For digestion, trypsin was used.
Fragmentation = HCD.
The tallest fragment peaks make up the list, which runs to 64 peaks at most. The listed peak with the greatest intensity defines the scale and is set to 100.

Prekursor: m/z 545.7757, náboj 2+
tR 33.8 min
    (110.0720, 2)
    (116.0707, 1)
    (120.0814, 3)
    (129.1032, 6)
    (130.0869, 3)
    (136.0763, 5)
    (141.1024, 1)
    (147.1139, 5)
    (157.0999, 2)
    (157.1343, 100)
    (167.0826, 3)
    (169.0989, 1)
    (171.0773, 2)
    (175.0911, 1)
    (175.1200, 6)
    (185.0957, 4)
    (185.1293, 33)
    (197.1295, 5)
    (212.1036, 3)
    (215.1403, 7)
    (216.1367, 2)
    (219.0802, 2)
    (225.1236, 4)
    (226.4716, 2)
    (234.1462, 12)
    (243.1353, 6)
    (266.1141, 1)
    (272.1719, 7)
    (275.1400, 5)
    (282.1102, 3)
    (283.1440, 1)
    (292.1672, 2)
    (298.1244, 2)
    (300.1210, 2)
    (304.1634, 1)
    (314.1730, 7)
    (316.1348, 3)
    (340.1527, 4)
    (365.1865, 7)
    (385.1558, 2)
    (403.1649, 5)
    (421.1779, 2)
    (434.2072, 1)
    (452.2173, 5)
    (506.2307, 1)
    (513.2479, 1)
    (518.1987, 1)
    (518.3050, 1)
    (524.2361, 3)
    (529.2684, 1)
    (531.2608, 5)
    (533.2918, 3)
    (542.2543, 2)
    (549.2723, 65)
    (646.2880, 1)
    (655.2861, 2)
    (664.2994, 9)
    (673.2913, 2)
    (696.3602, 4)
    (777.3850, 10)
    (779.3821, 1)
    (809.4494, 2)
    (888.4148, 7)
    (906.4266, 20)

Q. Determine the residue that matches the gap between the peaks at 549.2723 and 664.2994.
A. Here the gap is 115.0271, a match for aspartate (D) with its residue mass of 115.0269.

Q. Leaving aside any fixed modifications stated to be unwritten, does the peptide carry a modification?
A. Negative.

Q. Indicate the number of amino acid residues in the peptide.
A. 10 amino acid residues.

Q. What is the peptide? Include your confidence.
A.
#1 AIELDPSMSK [strong, 95%]

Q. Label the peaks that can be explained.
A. 147.1139 = y1, 234.1462 = y2, 365.1865 = y3, 452.2173 = y4, 549.2723 = y5, 275.1400 = y5^2+, 664.2994 = y6, 777.3850 = y7, 906.4266 = y8, 185.1293 = b2, 314.1730 = b3, 129.1032 = y1-18, 130.0869 = y1-17, 216.1367 = y2-18, 434.2072 = y4-18, 531.2608 = y5-18, 646.2880 = y6-18, 888.4148 = y8-18, 157.1343 = a2, 215.1403 = internal IE-28, 219.0802 = internal SM, 225.1236 = internal IE-18, 243.1353 = internal IE, 282.1102 = internal DPS-18, 298.1244 = internal PSM-18, 300.1210 = internal DPS, 316.1348 = internal PSM, 403.1649 = internal PSMS

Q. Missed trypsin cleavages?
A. None present.